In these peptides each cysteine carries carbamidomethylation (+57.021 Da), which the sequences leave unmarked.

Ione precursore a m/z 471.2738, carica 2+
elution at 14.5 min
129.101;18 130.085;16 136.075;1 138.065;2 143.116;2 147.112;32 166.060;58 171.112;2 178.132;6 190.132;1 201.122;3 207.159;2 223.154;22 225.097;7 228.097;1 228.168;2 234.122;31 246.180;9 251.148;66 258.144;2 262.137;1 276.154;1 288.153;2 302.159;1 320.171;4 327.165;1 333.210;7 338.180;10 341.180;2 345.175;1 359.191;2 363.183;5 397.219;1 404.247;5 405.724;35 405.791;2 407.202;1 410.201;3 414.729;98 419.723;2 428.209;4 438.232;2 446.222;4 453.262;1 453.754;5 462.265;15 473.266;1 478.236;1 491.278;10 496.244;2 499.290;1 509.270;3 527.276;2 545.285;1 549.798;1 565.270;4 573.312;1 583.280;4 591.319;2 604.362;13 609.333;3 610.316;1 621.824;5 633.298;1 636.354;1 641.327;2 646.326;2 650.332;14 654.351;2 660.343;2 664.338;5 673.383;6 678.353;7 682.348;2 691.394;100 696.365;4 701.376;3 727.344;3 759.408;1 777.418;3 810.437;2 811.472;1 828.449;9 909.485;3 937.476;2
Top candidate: IHSLSASVK
Confidence: 99%
Formula: C41H72N12O13
Precursor error: -1.2 ppm
Intensity explained: 70%
Bonds covered: 8 of 8
Precursor neutral mass: 940.533 Da
Residues whose order the peaks leave open: none
Assigned peaks:
ion	m/z
y1	147.112
y2	246.180
y3	333.210
y4	404.247
y5	491.278
y6	604.362
y7	691.394
y8	828.449
y8++	414.729
b2	251.148
b3	338.180
b6	609.333
b7	696.365
y1-H2O	129.101
y1-NH3	130.085
y2-H2O	228.168
y5-H2O	473.266
y7-H2O	673.383
y8-H2O	810.437
y8-H2O++	405.724
b3-H2O	320.171
b6-H2O	591.319
b7-H2O	678.353
b8-H2O	777.418
a2	223.154
precursor-H2O++	462.265
int. SL	201.122
int. HS	225.097
int. ASV	258.144
int. SLS	288.153
int. SASV	345.175
int. SLSA	359.191

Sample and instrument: The protease here was trypsin. Tandem mass spectra were obtained on Orbitrap Exploris 480 by means of HCD fragmentation.